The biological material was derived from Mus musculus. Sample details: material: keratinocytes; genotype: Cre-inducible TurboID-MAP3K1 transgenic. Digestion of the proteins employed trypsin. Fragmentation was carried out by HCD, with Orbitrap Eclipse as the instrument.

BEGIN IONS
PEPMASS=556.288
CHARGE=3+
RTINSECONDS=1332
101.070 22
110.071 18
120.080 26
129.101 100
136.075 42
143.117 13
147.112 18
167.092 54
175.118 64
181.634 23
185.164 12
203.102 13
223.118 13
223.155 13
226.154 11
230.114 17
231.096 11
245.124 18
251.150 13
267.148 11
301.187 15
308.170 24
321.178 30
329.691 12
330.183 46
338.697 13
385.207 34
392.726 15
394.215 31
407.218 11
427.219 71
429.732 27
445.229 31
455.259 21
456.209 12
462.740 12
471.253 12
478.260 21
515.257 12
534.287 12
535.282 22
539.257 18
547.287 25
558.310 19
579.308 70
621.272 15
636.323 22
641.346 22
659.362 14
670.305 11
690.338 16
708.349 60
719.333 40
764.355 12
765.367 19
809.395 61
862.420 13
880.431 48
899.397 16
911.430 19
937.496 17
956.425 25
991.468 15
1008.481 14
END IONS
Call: H[+57.0215]IHITQATETTTTR
Confidence: long shot
Lower-ranked matches: HIH[+57.0215]ITQATETTTTR, long shot; [+57.0215]-HIHITQATETTTTR, long shot
Marked peaks for the leading candidate:
* 101.070 = imm. Q
* 110.071 = imm. H
* 167.092 = a1
* 175.118 = y1
* 203.102 = int(TT)
* 223.118 = b3++
* 223.155 = int(IH-CO)
* 230.114 = int(TQ)
* 231.096 = int(TE)
* 251.150 = int(IH)
* 308.170 = b2
* 321.178 = b5-H2O++
* 330.183 = b5++
* 385.207 = b6-H2O++
* 394.215 = b6++
* 427.219 = b3-H2O
* 429.732 = b7++
* 445.229 = b3
* 471.253 = b8-H2O++
* 478.260 = y4
* 558.310 = b4
* 579.308 = y5
* 641.346 = b5-H2O
* 659.362 = b5
* 690.338 = y6-H2O
* 708.349 = y6
* 809.395 = y7
* 862.420 = y8-H2O
* 880.431 = y8
* 991.468 = y9-NH3